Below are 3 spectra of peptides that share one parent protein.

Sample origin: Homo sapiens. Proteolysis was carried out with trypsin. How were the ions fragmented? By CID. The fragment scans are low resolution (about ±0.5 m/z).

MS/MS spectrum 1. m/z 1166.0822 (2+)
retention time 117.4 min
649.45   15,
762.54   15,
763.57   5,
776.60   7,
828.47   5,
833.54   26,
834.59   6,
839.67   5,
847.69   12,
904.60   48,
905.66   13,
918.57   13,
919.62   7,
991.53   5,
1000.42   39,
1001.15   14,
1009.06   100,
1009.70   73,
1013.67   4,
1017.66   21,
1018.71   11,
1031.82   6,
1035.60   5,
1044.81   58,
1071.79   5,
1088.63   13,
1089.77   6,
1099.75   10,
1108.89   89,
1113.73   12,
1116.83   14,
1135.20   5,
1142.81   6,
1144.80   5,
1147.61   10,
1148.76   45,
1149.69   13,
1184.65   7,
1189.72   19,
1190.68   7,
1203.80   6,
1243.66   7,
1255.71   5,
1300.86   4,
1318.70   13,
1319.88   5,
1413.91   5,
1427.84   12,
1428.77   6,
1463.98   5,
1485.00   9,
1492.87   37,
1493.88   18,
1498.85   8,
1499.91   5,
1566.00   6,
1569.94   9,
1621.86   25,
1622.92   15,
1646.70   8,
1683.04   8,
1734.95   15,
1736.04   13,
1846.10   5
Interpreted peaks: y5 649.45 | y6 762.54 | y7 833.54 | y8 904.60 | y9 1017.66 | y10 1088.63 | y11 1189.72 | y12 1318.70 | y13 1492.87 | y14 1621.86 | y15 1734.95 | y18 2+ 1009.06 | y19 2+ 1044.81 | y20 2+ 1108.89 | b8 839.67 | b9 1013.67 | b10 1142.81 | b11 1243.66 | b13 1427.84 | b14 1498.85 | b15 1569.94 | b16 1683.04 | y10-NH3 1071.79 | y12-H2O 1300.86 | y16-NH3 1846.10 | y19-H2O 2+ 1035.60 | y20-H2O 2+ 1099.75 | y6 13C 763.57 | y7 13C 834.59 | y8 13C 905.66 | y9 13C 1018.71 | y10 13C 1089.77 | y11 13C 1190.68 | y12 13C 1319.88 | b13 13C 1428.77 | y13 13C 1493.88 | b14 13C 1499.91 | y14 13C 1622.92 | y15 13C 1736.04
Candidate: DKAPGQLEC[Propionamide]ETAIAALNSC[Carbamidomethyl]LR
Confidence: highly likely
Competing matches: n/a

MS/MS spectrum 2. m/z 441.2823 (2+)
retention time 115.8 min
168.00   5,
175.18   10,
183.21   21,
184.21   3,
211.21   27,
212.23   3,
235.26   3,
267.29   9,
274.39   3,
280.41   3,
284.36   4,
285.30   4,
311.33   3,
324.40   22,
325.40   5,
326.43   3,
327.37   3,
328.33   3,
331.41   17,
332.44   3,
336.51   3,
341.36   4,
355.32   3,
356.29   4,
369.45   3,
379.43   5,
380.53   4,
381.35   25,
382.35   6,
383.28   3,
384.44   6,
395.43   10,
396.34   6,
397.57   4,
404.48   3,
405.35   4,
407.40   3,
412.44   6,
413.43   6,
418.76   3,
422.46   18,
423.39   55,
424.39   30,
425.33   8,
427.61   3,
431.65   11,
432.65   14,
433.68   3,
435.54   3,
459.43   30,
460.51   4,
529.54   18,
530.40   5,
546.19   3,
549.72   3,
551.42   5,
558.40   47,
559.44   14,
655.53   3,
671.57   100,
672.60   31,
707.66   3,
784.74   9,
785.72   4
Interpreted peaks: y1 175.18 | y2 274.39 | y3 331.41 | y4 459.43 | y5 558.40 | y6 671.57 | y7 784.74 | b2 211.21 | b3 324.40 | b4 423.39 | b5 551.42 | b7 707.66 | b4-H2O 405.35 | a2 183.21 | a4 395.43 | precursor-H2O 2+ 432.65 | y4 13C 460.51 | y5 13C 559.44 | y6 13C 672.60 | y7 13C 785.72
Candidate: PLLVQGVR
Confidence: almost certain
Competing matches: n/a

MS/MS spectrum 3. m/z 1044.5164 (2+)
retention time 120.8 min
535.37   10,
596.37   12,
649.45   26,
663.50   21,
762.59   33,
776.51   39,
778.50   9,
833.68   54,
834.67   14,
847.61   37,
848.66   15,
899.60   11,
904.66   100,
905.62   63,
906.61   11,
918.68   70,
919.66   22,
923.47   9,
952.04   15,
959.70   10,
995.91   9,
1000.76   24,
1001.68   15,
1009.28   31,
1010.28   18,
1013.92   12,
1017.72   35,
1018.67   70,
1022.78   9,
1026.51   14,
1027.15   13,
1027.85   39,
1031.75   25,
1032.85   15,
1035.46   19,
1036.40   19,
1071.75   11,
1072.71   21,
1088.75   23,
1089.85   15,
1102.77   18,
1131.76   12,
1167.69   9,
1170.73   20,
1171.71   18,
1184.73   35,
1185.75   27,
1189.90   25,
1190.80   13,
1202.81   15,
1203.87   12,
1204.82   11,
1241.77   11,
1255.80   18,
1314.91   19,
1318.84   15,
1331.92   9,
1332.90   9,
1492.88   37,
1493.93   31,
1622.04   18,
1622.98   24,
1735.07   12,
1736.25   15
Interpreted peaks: y4 535.37 | y5 649.45 | y6 762.59 | y7 833.68 | y8 904.66 | y9 1017.72 | y10 1088.75 | y11 1189.90 | y12 1318.84 | y13 1492.88 | y14 1622.04 | y15 1735.07 | y18 2+ 1009.28 | b6 596.37 | b8 899.60 | b11 1184.73 | b12 1255.80 | b11-NH3 1167.69 | b16-H2O 1622.98 | y10-NH3 or b10 1071.75 | y7 13C 834.67 | y8 13C 905.62 | y10 13C 1089.85 | b11 13C 1185.75 | y11 13C 1190.80 | y13 13C 1493.93 | y15 13C 1736.25
Candidate: APGQLEC[Propionamide]ETAIAALNSC[Carbamidomethyl]LR
Confidence: highly likely
Competing matches: n/a

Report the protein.
Talin-1 (TLN1, Q9Y490).